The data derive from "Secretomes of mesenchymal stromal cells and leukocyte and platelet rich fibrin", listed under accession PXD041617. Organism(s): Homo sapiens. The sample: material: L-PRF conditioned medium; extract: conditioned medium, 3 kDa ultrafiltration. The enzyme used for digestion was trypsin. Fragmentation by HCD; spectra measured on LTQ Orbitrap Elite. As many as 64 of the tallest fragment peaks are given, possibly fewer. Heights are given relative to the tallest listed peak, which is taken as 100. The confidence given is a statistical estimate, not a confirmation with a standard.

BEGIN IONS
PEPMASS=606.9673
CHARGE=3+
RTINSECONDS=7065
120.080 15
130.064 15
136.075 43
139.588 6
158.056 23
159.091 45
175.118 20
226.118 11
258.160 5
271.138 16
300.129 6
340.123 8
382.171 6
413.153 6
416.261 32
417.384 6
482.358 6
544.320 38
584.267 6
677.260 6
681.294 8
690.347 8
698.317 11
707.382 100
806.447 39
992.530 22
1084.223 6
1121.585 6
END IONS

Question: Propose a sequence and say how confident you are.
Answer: [Carbamyl]-NLQNNAEWVYQGAIR (85%)

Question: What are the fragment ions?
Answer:
y1	175.118
y4	416.261
y5	544.320
y6	707.382
y7	806.447
y8	992.530
y9	1121.585
b1	158.056
b2	271.138
b6	698.317
y6-NH3	690.347
b3-NH3	382.171
b6-NH3	681.294
internal NNA	300.129
imm. Y	136.075
imm. W	159.091

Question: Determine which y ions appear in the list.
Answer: y1, y4, y5, y6, y7, y8 and y9.

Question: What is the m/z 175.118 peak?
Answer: At m/z 175.118: y1, corresponding to the last residue (R), charge 1+.

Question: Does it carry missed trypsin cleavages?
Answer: There are none.